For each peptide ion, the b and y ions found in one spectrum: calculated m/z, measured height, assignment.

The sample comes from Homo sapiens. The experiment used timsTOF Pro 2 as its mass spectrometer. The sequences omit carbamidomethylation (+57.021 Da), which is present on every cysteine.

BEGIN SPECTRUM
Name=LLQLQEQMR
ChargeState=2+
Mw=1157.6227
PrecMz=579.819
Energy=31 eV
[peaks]
306.159: 0.38 [y2]
355.234: 0.52 [b3]
434.218: 0.19 [y3]
563.261: 0.67 [y4]
596.377: 0.25 [b5]
691.319: 0.88 [y5]
804.403: 1.00 [y6]
932.462: 0.98 [y7]
1045.546: 0.55 [y8]
END SPECTRUM

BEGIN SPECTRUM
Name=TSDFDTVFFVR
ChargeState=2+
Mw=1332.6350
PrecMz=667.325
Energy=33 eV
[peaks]
274.187: 0.30 [y2]
421.256: 0.42 [y3]
451.182: 0.65 [b4]
566.209: 0.70 [b5]
568.324: 0.57 [y4]
667.393: 0.65 [y5]
768.440: 0.53 [y6]
883.467: 1.00 [y7]
1030.536: 0.79 [y8]
1145.563: 0.39 [y9]
1232.595: 0.38 [y10]
END SPECTRUM

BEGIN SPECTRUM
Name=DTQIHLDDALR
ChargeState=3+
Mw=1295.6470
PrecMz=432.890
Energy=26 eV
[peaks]
288.203: 0.11 [y2]
354.687: 0.03 [b6^2]
359.240: 0.22 [y3]
420.222: 0.32 [y7^2]
458.225: 0.05 [b4]
474.267: 0.36 [y4]
476.764: 0.31 [y8^2]
540.793: 0.23 [y9^2]
589.294: 0.52 [y5]
591.317: 0.12 [y10^2]
595.283: 0.08 [b5]
702.378: 1.00 [y6]
708.367: 0.04 [b6]
823.394: 0.06 [b7]
839.437: 0.51 [y7]
938.421: 0.04 [b8]
952.521: 0.07 [y8]
1009.458: 0.04 [b9]
1080.580: 0.05 [y9]
END SPECTRUM

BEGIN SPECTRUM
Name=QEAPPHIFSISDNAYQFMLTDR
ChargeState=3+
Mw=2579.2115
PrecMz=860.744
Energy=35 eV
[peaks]
258.108: 0.12 [b2]
290.146: 0.08 [y2]
329.146: 0.39 [b3]
330.659: 0.23 [b6^2]
387.201: 0.42 [b7^2]
391.194: 0.15 [y3]
455.726: 0.20 [y7^2]
460.735: 0.14 [b8^2]
504.251: 0.05 [b9^2]
504.278: 0.19 [y4]
523.251: 0.15 [b5]
537.258: 0.22 [y8^2]
560.793: 0.16 [b10^2]
572.776: 0.23 [y9^2]
604.309: 0.14 [b11^2]
629.798: 0.15 [y10^2]
635.318: 0.63 [y5]
660.310: 0.18 [b6]
661.822: 0.21 [b12^2]
687.311: 0.14 [y11^2]
718.844: 0.48 [b13^2]
730.827: 0.16 [y12^2]
754.362: 0.48 [b14^2]
773.394: 0.11 [b7]
782.387: 1.00 [y6]
787.369: 0.16 [y13^2]
835.894: 0.20 [b15^2]
899.923: 0.21 [b16^2]
904.420: 0.08 [y15^2]
910.445: 0.48 [y7]
920.462: 0.19 [b8]
960.962: 0.07 [y16^2]
973.458: 0.18 [b17^2]
1007.495: 0.03 [b9]
1038.978: 0.25 [b18^2]
1073.508: 0.39 [y8]
1095.520: 0.22 [b19^2]
1120.579: 0.15 [b10]
1126.544: 0.17 [y19^2]
1144.546: 0.23 [y9]
1146.044: 0.29 [b20^2]
1162.062: 0.19 [y20^2]
1207.611: 0.05 [b11]
1226.584: 0.21 [y21^2]
1258.589: 0.10 [y10]
1322.638: 0.08 [b12]
1373.615: 0.05 [y11]
1436.680: 0.10 [b13]
1460.647: 0.07 [y12]
1507.718: 0.18 [b14]
1573.732: 0.03 [y13]
1670.781: 0.06 [b15]
END SPECTRUM

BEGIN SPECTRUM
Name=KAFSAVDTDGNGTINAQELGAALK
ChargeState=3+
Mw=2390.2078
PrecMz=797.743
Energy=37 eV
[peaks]
402.271: 0.85 [y4]
450.761: 0.90 [y9^2]
459.293: 0.79 [y5]
505.277: 0.55 [b5]
507.783: 0.72 [y10^2]
564.325: 0.59 [y11^2]
604.345: 0.65 [b6]
643.359: 0.66 [y13^2]
689.336: 0.67 [b14^2]
701.419: 0.49 [y7]
719.372: 0.74 [b7]
781.876: 0.65 [b16^2]
786.405: 0.77 [y16^2]
820.420: 0.66 [b8]
829.478: 0.86 [y8]
900.515: 0.64 [y9]
910.427: 0.80 [b18^2]
935.447: 0.11 [b9]
979.495: 0.66 [y20^2]
992.468: 0.51 [b10]
1014.558: 0.30 [y10]
1066.516: 0.61 [b22^2]
1106.511: 0.78 [b11]
1123.058: 0.59 [b23^2]
1127.642: 0.64 [y11]
1562.745: 1.00 [b16]
END SPECTRUM

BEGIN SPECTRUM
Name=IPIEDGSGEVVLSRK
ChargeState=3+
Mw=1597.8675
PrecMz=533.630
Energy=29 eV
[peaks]
301.703: 0.42 [y5^2]
324.228: 0.23 [b3]
351.237: 0.27 [y6^2]
390.246: 0.30 [y3]
444.269: 0.26 [y8^2]
453.271: 0.23 [b4]
487.785: 0.40 [y9^2]
503.330: 1.00 [y4]
516.296: 0.48 [y10^2]
568.298: 0.26 [b5]
573.809: 0.73 [y11^2]
602.398: 0.43 [y5]
625.319: 0.14 [b6]
638.331: 0.44 [y12^2]
694.873: 0.38 [y13^2]
701.467: 0.57 [y6]
743.399: 0.23 [y14^2]
769.373: 0.19 [b8]
830.509: 0.05 [y7]
887.531: 0.28 [y8]
898.415: 0.57 [b9]
974.563: 0.16 [y9]
997.484: 0.19 [b10]
1031.584: 0.15 [y10]
1146.611: 0.05 [y11]
1275.654: 0.04 [y12]
1388.738: 0.06 [y13]
END SPECTRUM

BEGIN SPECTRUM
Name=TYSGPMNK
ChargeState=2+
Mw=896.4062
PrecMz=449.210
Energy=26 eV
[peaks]
265.118: 0.22 [b2]
352.150: 0.26 [b3]
392.196: 0.21 [y3]
489.249: 0.20 [y4]
546.270: 0.39 [y5]
633.302: 1.00 [y6]
796.366: 0.21 [y7]
END SPECTRUM

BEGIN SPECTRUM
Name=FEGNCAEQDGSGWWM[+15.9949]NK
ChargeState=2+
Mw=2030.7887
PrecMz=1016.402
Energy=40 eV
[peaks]
594.270: 0.43 [y4]
608.213: 0.28 [b5]
780.350: 0.53 [y5]
808.293: 0.18 [b7]
837.371: 1.00 [y6]
924.403: 0.29 [y7]
1051.379: 0.18 [b9]
1195.432: 0.25 [b11]
1252.453: 0.37 [b12]
END SPECTRUM

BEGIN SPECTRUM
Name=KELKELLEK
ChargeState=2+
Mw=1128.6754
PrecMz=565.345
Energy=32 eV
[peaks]
258.145: 0.61 [b2]
276.155: 0.58 [y2]
371.229: 0.44 [b3]
389.239: 0.89 [y3]
499.324: 0.40 [b4]
502.324: 1.00 [y4]
628.366: 0.90 [b5]
631.366: 0.97 [y5]
741.451: 0.39 [b6]
759.461: 0.47 [y6]
854.535: 0.27 [b7]
872.545: 0.66 [y7]
983.577: 0.44 [b8]
1001.588: 0.37 [y8]
END SPECTRUM

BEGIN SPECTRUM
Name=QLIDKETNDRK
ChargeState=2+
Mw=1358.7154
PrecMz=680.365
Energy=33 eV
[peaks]
242.150: 0.59 [b2]
355.234: 1.00 [b3]
470.261: 0.54 [b4]
532.284: 0.94 [y4]
598.356: 0.59 [b5]
633.331: 0.63 [y5]
727.398: 0.88 [b6]
762.374: 0.73 [y6]
890.469: 0.52 [y7]
1005.496: 0.90 [y8]
1057.516: 0.33 [b9]
1118.580: 0.65 [y9]
END SPECTRUM

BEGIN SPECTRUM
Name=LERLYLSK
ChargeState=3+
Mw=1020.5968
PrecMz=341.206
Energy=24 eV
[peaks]
234.145: 0.47 [y2]
312.192: 0.20 [y5^2]
347.229: 0.35 [y3]
390.242: 0.69 [y6^2]
399.235: 0.32 [b3]
438.253: 0.55 [b7^2]
454.764: 1.00 [y7^2]
510.292: 0.37 [y4]
512.319: 0.36 [b4]
623.376: 0.55 [y5]
675.382: 0.90 [b5]
788.466: 0.27 [b6]
END SPECTRUM

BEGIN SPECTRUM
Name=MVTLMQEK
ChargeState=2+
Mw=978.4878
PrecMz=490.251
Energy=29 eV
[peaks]
404.214: 0.23 [y3]
445.248: 0.25 [b4]
535.254: 0.20 [y4]
648.339: 0.19 [y5]
704.347: 0.32 [b6]
749.386: 1.00 [y6]
848.455: 0.59 [y7]
END SPECTRUM

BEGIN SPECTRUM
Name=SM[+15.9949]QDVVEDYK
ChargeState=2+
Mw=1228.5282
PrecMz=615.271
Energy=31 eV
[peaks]
425.203: 0.57 [y3]
478.160: 0.56 [b4]
554.246: 0.29 [y4]
577.229: 0.27 [b5]
653.314: 0.19 [y5]
752.383: 0.26 [y6]
805.340: 0.26 [b7]
867.409: 1.00 [y7]
920.367: 0.40 [b8]
995.468: 0.76 [y8]
END SPECTRUM

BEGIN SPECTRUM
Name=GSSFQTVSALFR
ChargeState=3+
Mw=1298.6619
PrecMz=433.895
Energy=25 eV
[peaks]
435.271: 0.31 [y3]
506.309: 0.78 [y4]
593.341: 0.99 [y5]
692.409: 0.35 [y6]
793.457: 1.00 [y7]
921.515: 0.60 [y8]
END SPECTRUM